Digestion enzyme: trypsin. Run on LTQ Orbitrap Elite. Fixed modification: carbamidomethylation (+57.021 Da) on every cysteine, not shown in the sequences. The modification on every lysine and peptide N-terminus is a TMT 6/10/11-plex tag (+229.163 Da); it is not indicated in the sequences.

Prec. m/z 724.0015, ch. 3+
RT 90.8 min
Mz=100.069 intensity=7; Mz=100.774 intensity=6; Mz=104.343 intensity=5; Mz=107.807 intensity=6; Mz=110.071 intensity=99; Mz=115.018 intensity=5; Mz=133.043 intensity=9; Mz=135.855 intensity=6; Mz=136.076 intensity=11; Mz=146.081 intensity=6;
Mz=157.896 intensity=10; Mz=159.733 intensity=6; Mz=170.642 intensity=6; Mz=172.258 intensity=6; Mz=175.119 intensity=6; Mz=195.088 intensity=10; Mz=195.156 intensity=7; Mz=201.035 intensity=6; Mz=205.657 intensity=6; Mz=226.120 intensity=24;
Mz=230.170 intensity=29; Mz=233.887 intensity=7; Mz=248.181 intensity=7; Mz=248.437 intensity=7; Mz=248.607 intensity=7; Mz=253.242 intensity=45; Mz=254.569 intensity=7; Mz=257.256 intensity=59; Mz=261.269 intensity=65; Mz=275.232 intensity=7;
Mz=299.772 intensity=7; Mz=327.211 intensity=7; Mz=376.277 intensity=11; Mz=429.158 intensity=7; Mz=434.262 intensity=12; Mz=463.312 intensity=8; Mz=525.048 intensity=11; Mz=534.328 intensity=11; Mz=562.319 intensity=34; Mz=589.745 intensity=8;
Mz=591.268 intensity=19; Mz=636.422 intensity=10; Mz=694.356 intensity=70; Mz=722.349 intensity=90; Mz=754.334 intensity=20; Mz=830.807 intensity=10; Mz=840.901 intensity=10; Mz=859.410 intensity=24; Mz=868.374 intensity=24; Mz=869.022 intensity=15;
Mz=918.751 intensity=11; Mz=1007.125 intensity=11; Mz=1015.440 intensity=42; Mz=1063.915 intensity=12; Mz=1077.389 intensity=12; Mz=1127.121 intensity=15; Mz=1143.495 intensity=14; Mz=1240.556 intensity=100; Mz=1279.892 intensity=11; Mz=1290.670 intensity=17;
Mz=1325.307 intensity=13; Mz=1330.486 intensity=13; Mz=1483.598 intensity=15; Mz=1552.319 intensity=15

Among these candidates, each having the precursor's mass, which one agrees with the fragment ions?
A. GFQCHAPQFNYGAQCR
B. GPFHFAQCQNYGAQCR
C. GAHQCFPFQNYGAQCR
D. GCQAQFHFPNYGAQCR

Option: A; peptide: GFQCHAPQFNYGAQCR. Matched b and y fragment ions: 11 for A, 4 for B, 6 for C and 4 for D.

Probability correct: 0.99
Assignments: 110.071 immonium H; 133.043 immonium C(cam); 136.076 immonium Y; 175.119 y1; 226.120 int. PQ; 230.170 cleaved tag; 434.262 b2; 534.328 a3; 562.319 b3; 591.268 y5; 694.356 a4; 722.349 b4; 754.334 y6; 859.410 b5; 868.374 y7; 1015.440 y8; 1143.495 y9; 1240.556 y10